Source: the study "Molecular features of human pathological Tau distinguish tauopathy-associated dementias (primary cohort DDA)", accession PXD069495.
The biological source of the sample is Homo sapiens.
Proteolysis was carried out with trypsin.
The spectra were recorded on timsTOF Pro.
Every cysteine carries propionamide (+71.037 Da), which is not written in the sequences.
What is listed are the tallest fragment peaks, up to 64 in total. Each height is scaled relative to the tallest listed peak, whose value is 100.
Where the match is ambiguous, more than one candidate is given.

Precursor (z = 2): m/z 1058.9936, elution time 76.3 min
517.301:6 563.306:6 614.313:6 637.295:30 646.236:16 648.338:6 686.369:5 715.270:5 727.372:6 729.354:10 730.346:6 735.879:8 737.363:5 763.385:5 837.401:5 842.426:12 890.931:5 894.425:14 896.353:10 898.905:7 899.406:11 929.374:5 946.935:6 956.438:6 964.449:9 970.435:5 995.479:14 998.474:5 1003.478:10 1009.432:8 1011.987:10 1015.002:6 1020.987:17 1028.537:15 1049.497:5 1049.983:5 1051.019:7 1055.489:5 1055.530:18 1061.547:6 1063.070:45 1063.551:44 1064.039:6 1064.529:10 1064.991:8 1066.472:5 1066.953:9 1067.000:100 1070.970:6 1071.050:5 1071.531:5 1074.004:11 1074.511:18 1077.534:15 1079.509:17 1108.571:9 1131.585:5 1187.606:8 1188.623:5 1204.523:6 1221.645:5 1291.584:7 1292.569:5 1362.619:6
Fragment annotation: y5 at 637.295, y7 at 837.401, y8 at 894.425, y9 at 995.479, y10 at 1108.571, y11 at 1221.645, b8 at 896.353, b9 at 1009.432, y16-H2O^2+ at 890.931, b7-H2O at 715.270, precursor-H2O^2+ at 1049.983
Peptide: CGSGEDLYILTGTVPSDYR - 0.90
Mods: only the fixed ones
Theoretical neutral mass: 2115.9783 Da
Mass error: -2.7 ppm
Explained intensity: 15%
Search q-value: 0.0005
Organism: Homo sapiens
Stretches of unproven order: C1-Y8, T13-V14, P15-R19